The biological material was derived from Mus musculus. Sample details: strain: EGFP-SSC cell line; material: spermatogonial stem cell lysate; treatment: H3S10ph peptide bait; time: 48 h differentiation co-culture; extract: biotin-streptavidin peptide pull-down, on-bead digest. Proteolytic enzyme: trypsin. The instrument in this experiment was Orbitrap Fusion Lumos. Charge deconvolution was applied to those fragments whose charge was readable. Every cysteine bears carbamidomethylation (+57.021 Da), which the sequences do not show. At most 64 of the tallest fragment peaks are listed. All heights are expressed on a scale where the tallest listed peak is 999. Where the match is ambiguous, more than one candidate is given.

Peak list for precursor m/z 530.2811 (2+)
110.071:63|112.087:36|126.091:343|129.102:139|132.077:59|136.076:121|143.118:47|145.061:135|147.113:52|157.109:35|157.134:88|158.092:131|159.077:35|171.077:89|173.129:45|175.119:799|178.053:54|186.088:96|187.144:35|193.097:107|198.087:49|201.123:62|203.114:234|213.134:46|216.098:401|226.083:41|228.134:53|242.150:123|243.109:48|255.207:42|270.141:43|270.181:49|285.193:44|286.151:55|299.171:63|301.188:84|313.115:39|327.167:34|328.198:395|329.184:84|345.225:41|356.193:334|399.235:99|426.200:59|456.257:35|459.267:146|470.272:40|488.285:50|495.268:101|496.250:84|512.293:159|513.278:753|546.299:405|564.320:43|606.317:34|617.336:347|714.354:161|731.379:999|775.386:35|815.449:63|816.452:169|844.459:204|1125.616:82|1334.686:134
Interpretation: SGAINASGVQR
Posterior probability: 99%
Modified residues: none
Molecular formula: C42H74N16O16
Intensity explained: 54%
Backbone bonds with an ion: 7 of 10
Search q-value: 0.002
Protein's organism: Mus musculus
Neutral mass: 1058.548 Da
Assigned peaks:
112.087 → immonium R-17
145.061 → b2
157.109 → y1-18
158.092 → y1-17
159.077 → internal AS
175.119 → y1
186.088 → internal NA
198.087 → b3-18
216.098 → b3
228.134 → internal IN
242.150 → internal GAI
286.151 → y2-17
299.171 → internal AIN
301.188 → a4
329.184 → b4
356.193 → internal GAIN
426.200 → b5-17
459.267 → y4
496.250 → b6-18
546.299 → y5
617.336 → y6
714.354 → y7-17
731.379 → y7
844.459 → y8